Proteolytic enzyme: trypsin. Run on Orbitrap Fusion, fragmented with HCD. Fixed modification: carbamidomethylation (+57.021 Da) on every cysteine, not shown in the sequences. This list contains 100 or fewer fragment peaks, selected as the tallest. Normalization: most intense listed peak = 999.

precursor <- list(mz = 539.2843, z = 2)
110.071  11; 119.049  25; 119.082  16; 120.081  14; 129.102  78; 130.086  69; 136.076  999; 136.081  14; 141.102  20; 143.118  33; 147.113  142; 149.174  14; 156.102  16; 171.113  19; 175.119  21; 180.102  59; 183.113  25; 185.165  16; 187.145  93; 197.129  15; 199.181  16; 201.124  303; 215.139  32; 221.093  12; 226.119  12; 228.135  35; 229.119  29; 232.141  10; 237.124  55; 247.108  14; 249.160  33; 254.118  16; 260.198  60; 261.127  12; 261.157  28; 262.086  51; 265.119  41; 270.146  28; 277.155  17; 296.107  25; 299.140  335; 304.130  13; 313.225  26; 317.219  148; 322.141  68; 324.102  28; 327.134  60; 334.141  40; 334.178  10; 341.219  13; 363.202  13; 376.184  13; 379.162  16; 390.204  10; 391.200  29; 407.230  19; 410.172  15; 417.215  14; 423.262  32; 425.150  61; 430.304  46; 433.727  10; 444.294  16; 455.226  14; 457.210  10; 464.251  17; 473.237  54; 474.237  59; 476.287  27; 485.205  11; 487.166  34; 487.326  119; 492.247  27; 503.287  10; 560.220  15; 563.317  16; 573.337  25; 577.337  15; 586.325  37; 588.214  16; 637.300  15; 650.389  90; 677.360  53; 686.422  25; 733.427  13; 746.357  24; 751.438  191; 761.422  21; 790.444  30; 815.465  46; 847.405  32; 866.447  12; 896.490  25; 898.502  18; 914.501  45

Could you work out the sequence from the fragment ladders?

For the precursor at m/z 539.2843 in charge state 2+, the neutral mass is 1076.554 Da.

y series read C-terminus first; origin at water plus a proton (19.018):
y1 147.113: +128.095 = K
y2 260.198: +113.085 = L/I
y3 317.219: +57.021 = G
y4 430.304: +113.085 = L/I
y5 487.326: +57.022 = G
y6 650.389: +163.063 = Y
y7 751.438: +101.049 = T
y8 914.501: +163.063 = Y
Spacing between the final y ion and MH+: 163.06 = Y

The sequence assigned to this spectrum is YYTYGIGIK, and its computed mass is 1076.554 Da. Caveat: nothing in these steps tells L from I.

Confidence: 99%
Identified fragments: 136.08 [imm(Y)] | 299.14 [a(2)] | 751.44 [y(7)] | 317.22 [y(3)] | 147.11 [y(1)] | 487.33 [y(5)] | 650.39 [y(6)] | 129.10 [y(1)-18] | 130.09 [y(1)-17] | 322.14 [TYG internal] | 327.13 [b(2)] | 260.20 [y(2)] | 237.12 [YT-28 internal] | 430.30 [y(4)] | 914.50 [y(8)] | 265.12 [YT internal] | 228.14 [GIG internal] | 143.12 [GI-28 internal] | 391.20 [YGIG internal] | 896.49 [y(8)-18] | 171.11 [GI internal] | 410.17 [b(3)-18] | 247.11 [YT-18 internal] | 304.13 [TYG-18 internal] | 341.22 [GIGI internal] | 733.43 [y(7)-18] | 221.09 [YG internal] | 485.21 [YTYG internal] | 334.18 [YGI internal]